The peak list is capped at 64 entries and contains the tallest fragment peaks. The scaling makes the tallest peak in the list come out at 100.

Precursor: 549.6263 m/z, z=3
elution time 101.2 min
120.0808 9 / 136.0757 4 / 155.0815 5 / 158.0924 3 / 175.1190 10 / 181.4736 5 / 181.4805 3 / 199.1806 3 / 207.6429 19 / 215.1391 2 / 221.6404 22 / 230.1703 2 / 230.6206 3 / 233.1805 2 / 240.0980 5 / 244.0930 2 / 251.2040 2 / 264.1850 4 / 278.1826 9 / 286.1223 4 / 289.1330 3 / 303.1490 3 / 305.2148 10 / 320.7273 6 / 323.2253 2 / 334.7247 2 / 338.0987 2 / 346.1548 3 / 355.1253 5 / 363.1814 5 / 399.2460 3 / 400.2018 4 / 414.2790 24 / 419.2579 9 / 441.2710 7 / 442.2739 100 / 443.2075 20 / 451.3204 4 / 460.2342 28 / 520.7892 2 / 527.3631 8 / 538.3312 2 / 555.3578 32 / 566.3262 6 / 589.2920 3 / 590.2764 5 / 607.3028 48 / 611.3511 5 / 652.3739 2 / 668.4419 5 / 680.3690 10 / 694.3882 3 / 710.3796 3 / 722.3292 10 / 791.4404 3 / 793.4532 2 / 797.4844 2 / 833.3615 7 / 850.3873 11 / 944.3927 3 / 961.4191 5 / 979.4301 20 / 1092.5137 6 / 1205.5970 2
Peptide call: [TMTpro]-HLIEQDFPGMR
Assignment confidence: confident, 99%
Molecular formula: C67[13C]7H116N18[15N]2O20S; Mass error: -0.0 ppm; Intensity explained: 76%; Cleavages seen: 9 of 10; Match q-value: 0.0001; Observed mass: 1645.857 Da
Marked peaks: 120.08 is imm F, 155.08 is internal PG, 158.09 is y_1-NH3, 175.12 is y_1, 221.64 is b_1++, 230.62 is y_4++, 244.09 is internal QD, 278.18 is b_2++, 286.12 is internal PGM, 289.13 is y_2-NH3, 305.21 is tag ion, 334.72 is b_3++, 346.15 is y_3-NH3, 363.18 is y_3, 399.25 is b_4++, 414.28 is a_1, 442.27 is b_1, 443.21 is y_4-NH3, 460.23 is y_4, 520.79 is b_6++, 527.36 is a_2, 555.36 is b_2, 590.28 is y_5-NH3, 607.30 is y_5, 668.44 is b_3, 722.33 is y_6, 797.48 is b_4, 833.36 is y_7-NH3, 850.39 is y_7, 961.42 is y_8-H2O, 979.43 is y_8, 1092.51 is y_9, 1205.60 is y_10

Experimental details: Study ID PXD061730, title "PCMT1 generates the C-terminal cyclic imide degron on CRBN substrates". Species listed for the study: Homo sapiens and Mus musculus. Sample details: run type: fraction series; material: hippocampus; tmt channels: wild type and Crbn knockout mice (4 each); fraction: 7. Digestion was done with trypsin. Instrument: Orbitrap Eclipse; fragmentation: HCD.